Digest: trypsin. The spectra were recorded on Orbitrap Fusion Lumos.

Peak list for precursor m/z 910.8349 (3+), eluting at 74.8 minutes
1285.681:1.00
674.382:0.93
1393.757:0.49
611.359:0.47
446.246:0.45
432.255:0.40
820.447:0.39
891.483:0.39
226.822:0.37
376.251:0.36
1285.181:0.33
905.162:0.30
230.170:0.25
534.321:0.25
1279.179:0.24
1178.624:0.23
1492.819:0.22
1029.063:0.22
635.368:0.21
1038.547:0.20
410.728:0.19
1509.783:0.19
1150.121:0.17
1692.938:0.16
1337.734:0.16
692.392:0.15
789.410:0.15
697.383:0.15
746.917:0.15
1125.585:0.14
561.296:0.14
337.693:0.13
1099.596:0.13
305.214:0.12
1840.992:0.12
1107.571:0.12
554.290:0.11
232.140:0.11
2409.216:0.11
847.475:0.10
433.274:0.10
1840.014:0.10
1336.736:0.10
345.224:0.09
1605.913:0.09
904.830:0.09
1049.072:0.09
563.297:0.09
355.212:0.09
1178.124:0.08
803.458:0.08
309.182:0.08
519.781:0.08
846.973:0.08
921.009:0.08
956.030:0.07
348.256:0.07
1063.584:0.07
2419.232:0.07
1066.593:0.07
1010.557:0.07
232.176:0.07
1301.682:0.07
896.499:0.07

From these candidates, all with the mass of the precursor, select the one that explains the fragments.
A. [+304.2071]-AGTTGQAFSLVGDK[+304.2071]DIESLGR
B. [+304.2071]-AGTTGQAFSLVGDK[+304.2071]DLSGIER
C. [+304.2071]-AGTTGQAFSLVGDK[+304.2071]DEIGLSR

(A)

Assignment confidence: 0.99
Interpreted peaks: y2 at 232.14; y3 at 345.22; y4 at 432.26; y5 at 561.30; y6 at 674.38; y6(2+) at 337.69; y7 at 789.41; y8(2+) at 611.36; y9 at 1336.74; y10 at 1393.76; y10(2+) at 697.38; y11 at 1492.82; y11(2+) at 746.92; y12 at 1605.91; y12(2+) at 803.46; y13 at 1692.94; y13(2+) at 846.97; y14 at 1840.01; y15(2+) at 956.03; y20(2+) at 1178.12; b1 at 376.25; b2 at 433.27; b3 at 534.32; b4 at 635.37; b5 at 692.39; b6 at 820.45; b7 at 891.48; b8 at 1038.55; b9 at 1125.59; b11 at 1337.73; b13 at 1509.78; b15(2+) at 1029.06; b17(2+) at 1150.12; b9-H2O at 1107.57; a1 at 348.26; a8 at 1010.56; precursor-H2O(3+) at 904.83; precursor-NH3(3+) at 905.16; tag ion at 305.21; y13(2+) 13C at 847.48; y20(2+) 13C at 1178.62